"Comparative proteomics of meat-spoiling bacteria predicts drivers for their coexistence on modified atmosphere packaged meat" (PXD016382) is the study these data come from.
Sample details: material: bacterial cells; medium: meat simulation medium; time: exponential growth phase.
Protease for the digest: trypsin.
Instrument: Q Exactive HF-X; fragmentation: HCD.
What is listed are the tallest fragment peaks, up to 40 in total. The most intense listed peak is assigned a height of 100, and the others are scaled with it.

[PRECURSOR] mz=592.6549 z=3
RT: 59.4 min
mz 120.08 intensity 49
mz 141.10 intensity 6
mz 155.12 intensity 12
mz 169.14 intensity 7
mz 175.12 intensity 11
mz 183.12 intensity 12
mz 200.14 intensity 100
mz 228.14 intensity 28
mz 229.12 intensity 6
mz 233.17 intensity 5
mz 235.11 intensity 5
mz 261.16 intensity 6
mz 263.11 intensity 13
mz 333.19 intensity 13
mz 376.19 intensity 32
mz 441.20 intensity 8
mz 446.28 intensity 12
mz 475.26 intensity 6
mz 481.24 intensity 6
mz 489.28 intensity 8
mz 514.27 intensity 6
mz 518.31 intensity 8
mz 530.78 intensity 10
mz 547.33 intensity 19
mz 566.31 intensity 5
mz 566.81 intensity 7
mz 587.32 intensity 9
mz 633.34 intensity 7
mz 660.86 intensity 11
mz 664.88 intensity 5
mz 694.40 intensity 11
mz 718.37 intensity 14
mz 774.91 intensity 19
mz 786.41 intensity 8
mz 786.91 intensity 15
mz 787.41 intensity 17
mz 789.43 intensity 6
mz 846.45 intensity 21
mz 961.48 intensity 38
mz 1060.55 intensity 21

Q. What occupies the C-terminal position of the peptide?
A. Arginine, R.

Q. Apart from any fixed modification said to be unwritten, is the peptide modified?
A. None.

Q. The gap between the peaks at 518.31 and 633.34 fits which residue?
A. Gap of 115.03 observed, consistent with residue mass 115.03 for aspartate (D).

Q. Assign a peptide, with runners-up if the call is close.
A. NIIDFLVDGGVDQSKR
Estimated confidence: high, 99%
Also possible: none close

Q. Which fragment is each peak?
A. 175.12 is y1+ +R | 518.31 is y4+ +QSK | 633.34 is y5+ +D | 789.43 is y7+ +GV | 846.45 is y8+ +G | 961.48 is y9+ +D | 481.24 is y9++ | 1060.55 is y10+ +V | 530.78 is y10++ | 587.32 is y11++ +L | 660.86 is y12++ +F | 718.37 is y13++ +D | 774.91 is y14++ +I | 228.14 is b2+ +NI | 200.14 is a2+ | 229.12 is internal-ID | 233.17 is internal-FL-CO | 235.11 is internal-DF-CO | 261.16 is internal-FL | 263.11 is internal-DF | 376.19 is internal-IDF | 475.26 is internal-DFLV | 489.28 is internal-IIDF | 120.08 is imm. F